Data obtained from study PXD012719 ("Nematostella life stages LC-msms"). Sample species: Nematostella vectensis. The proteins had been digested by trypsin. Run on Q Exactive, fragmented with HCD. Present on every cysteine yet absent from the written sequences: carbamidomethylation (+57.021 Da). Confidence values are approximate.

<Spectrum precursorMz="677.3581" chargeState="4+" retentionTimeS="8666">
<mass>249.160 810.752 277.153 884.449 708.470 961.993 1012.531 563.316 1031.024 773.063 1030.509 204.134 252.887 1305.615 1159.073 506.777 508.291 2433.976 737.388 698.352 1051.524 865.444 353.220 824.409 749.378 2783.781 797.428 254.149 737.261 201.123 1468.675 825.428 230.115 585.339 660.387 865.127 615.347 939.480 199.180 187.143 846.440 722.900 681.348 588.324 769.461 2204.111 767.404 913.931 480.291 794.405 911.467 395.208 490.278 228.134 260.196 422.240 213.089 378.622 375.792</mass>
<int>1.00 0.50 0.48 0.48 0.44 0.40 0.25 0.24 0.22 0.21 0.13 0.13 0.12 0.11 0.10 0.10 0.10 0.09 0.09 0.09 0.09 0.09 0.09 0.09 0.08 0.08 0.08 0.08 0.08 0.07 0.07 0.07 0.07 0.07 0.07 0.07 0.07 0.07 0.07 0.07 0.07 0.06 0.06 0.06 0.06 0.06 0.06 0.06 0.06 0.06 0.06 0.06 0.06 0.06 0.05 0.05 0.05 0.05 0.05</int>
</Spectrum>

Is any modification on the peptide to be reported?
None to report.

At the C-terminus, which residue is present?
Lysine [K].

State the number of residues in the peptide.
Length: 24 residues.

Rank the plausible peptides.
IYIASVHPDLLEDDIKSVFEAFGK [0.99]

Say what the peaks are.
204.134 y2, 422.240 y4, 698.352 y6, 797.428 y7, 884.449 y8, 1012.531 y9, 506.777 y9^2, 563.316 y10^2, 961.993 y17^2, 1030.509 y18^2, 749.378 y20^3, 1159.073 y21^2, 773.063 y21^3, 810.752 y22^3, 865.127 y23^3, 277.153 b2, 249.160 a2

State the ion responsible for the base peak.
Assignment for m/z 249.160: a2, i.e. the first 2 residues (IY), charge 1+, minus CO.